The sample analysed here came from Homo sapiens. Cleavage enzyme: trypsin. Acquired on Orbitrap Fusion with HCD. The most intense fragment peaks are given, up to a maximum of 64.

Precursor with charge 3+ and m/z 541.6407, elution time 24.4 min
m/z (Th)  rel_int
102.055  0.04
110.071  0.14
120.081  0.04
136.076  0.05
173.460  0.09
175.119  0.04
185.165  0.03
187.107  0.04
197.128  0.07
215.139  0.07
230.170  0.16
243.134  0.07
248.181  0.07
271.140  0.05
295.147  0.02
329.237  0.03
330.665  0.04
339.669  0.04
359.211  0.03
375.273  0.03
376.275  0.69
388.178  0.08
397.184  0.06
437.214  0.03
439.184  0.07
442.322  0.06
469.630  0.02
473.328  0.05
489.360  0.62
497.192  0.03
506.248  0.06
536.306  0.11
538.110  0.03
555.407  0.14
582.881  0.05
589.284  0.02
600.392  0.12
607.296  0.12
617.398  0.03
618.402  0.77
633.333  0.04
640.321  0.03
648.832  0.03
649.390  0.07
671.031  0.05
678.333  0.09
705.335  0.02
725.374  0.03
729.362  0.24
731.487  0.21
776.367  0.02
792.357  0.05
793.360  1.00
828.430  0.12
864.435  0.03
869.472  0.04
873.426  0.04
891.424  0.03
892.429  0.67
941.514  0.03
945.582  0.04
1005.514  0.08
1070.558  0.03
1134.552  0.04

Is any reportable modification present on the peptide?
Yes. To report: a TMT 6/10/11-plex tag on the N-terminus, oxidation on M2 and a TMT 6/10/11-plex tag on K10.

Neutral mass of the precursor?
Computed: 1621.900 Da. Method: (m/z − 1.00728) × 3.

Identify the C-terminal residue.
It is lysine (K).

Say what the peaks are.
y1 +K[TMT6plex] (376.275), y2 +L (489.360), y3 +E (618.402), y4 +I (731.487), y6 +DV (945.582), b1 +[TMT6plex]-E (359.211), b2 +M[Oxidation] (506.248), b3 +T (607.296), b4 +A (678.333), b5 +D (793.360), b6 +V (892.429), b7 +I (1005.514), b8 +E (1134.552), y3-H2O (600.392), b3-H2O (589.284), b5-CH4SO (729.362), b6-CH4SO (828.430), b7-CH4SO (941.514), b8-CH4SO (1070.558), a6 (864.435), internal IE-CO (215.139), internal IE (243.134), immonium E (102.055), cleaved tag (230.170)

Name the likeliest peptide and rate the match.
1. [TMT6plex]-EM[Oxidation]TADVIELK[TMT6plex] [0.99]

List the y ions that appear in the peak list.
y1, y2, y3, y4 and y6.

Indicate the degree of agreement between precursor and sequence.
theoretical_mz=541.6407; error=0.0 ppm.

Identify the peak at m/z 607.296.
Peak m/z 607.296 -> b3: the first 3 residues (EMT), charge 1+.